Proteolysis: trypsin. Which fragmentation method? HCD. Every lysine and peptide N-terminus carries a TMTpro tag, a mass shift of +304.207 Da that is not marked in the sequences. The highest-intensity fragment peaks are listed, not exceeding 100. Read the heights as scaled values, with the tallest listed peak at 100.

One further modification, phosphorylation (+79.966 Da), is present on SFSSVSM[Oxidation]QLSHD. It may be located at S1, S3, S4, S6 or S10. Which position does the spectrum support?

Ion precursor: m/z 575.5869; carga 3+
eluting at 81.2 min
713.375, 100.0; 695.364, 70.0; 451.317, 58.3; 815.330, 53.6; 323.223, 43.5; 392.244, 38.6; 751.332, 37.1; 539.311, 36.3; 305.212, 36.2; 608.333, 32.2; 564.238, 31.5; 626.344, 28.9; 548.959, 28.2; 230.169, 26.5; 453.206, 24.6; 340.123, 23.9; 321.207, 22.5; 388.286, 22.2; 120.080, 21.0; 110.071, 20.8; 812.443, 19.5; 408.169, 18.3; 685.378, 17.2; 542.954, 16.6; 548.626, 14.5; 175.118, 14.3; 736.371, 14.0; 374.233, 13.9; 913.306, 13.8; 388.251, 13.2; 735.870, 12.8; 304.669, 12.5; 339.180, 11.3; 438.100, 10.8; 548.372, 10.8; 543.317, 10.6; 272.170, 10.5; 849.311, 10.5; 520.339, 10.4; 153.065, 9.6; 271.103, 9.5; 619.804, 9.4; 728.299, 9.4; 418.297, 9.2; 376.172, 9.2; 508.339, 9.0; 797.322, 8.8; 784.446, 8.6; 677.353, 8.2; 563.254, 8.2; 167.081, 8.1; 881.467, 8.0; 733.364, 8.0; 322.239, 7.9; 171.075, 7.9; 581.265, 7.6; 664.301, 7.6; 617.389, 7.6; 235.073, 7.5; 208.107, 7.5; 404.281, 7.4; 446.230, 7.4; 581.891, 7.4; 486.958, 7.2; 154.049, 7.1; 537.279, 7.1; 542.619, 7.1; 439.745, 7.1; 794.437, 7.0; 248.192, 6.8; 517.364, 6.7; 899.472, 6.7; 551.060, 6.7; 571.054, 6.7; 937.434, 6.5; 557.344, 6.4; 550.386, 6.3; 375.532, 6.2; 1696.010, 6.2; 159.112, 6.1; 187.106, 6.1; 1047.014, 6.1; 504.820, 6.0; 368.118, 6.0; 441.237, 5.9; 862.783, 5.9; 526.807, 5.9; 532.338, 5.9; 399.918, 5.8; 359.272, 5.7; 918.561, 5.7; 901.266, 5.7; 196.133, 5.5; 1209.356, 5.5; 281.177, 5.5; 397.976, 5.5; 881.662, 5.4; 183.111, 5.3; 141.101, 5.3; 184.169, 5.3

Ion(s) y3 at 438.100 and b6 at 899.472: match for S10, no match for S6. The ions b4 at 713.375, b5 at 812.443 and y7 at 913.306 fit S10 and not S4. ion(s): b3 at 626.344, b4 at 713.375 and b5 at 812.443 | fits: S10 | does not fit: S3. The location is S10: SFSSVSM[Oxidation]QLS[Phospho]HD.

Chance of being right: 98%
Assigned peaks:
| m/z | ion |
|---|---|
| 271.103 | y2 |
| 438.100 | y3 |
| 340.123 | y5++ |
| 913.306 | y7 |
| 392.244 | b1 |
| 539.311 | b2 |
| 626.344 | b3 |
| 713.375 | b4 |
| 812.443 | b5 |
| 899.472 | b6 |
| 453.206 | y4-H3PO4 |
| 581.265 | y5-H3PO4 |
| 728.299 | y6-H3PO4 |
| 815.330 | y7-H3PO4 |
| 849.311 | y7-CH4SO |
| 408.169 | y7-H3PO4++ |
| 608.333 | b3-H2O |
| 695.364 | b4-H2O |
| 794.437 | b5-H2O |
| 881.467 | b6-H2O |
| 685.378 | a4 |
| 784.446 | a5 |
| 110.071 | immonium H |
| 120.080 | immonium F |
| 305.212 | tag ion |